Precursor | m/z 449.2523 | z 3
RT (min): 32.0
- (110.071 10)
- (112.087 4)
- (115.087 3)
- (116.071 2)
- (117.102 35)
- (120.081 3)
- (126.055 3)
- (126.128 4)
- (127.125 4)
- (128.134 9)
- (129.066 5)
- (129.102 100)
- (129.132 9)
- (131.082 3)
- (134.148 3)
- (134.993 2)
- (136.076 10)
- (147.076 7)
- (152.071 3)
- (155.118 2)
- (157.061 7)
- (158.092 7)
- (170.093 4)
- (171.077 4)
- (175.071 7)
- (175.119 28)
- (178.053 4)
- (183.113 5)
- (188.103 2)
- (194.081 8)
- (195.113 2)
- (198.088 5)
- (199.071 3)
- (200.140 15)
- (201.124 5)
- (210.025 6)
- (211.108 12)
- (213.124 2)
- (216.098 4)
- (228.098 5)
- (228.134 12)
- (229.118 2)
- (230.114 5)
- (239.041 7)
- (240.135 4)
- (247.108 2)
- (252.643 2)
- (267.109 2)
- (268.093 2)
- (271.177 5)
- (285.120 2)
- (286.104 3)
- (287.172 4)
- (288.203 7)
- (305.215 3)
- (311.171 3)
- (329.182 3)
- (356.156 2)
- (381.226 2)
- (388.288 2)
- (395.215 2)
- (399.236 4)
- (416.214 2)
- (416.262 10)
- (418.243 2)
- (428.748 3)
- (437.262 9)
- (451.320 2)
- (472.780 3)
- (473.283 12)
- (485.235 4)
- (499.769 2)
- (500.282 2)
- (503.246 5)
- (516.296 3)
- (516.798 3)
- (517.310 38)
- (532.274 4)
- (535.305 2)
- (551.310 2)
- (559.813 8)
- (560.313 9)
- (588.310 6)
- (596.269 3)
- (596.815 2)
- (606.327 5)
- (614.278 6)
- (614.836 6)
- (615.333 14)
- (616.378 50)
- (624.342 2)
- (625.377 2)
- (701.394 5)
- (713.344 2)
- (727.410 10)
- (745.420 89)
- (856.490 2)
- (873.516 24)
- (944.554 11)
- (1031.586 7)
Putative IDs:
1. VQSSAKEVTQLR	99%
Modifications: none
Chemical formula: C56H100N18O20
Mass error: -0.8 ppm
Backbone bonds with an ion: 10 of 11
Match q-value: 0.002
Source protein: Keratin, type I cytoskeletal 9 (KRT9, P35527)
Organism: Homo sapiens
Precursor neutral mass: 1344.735 Da
Order not fixed by the main ion series: V1-Q2
Peaks accounted for: 175.119 (y1); 288.203 (y2); 416.262 (y3); 517.310 (y4); 616.378 (y5); 745.420 (y6); 873.516 (y7); 437.262 (y7(2+)); 944.554 (y8); 472.780 (y8(2+)); 1031.586 (y9); 516.296 (y9(2+)); 559.813 (y10(2+)); 228.134 (b2); 158.092 (y1-NH3); 271.177 (y2-NH3); 399.236 (y3-NH3); 500.282 (y4-NH3); 727.410 (y6-H2O); 856.490 (y7-NH3); 428.748 (y7-NH3(2+)); 614.836 (y11-H2O(2+)); 615.333 (y11-NH3(2+)); 211.108 (b2-NH3); 713.344 (b7-NH3); 200.140 (a2); 287.172 (a3); 147.076 (int SS-CO); 157.061 (int SS-H2O); 175.071 (int SS); 183.113 (int VT-H2O); 188.103 (int QS-CO); 198.088 (int QS-H2O); 201.124 (int VT); 216.098 (int QS); 229.118 (int EV); 230.114 (int TQ); 311.171 (int AKE-H2O); 329.182 (int AKE); 416.214 (int SAKE); 112.087 (imm R-NH3); 516.798 (y9(2+) M+1); 560.313 (y10(2+) M+1)

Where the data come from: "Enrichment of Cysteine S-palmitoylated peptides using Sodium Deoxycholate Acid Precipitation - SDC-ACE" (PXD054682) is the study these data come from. The study's record names Acyrthosiphon pisum and Mus musculus. Experimental condition: material: tissue membrane protein fraction (pooled TMT mix of six tissues); tmt channels: kidney, heart, brain, liver, brown adipose tissue, white adipose tissue (2 replicates each), tissue mixture; extract: SDC-ACE enriched de-palmitoylated peptides; method: TMTpro labelling, high pH RP fractionation, Orbitrap Exploris 480, HCD; fraction: high pH fraction 03. For digestion, trypsin was used. Which fragmentation method? HCD.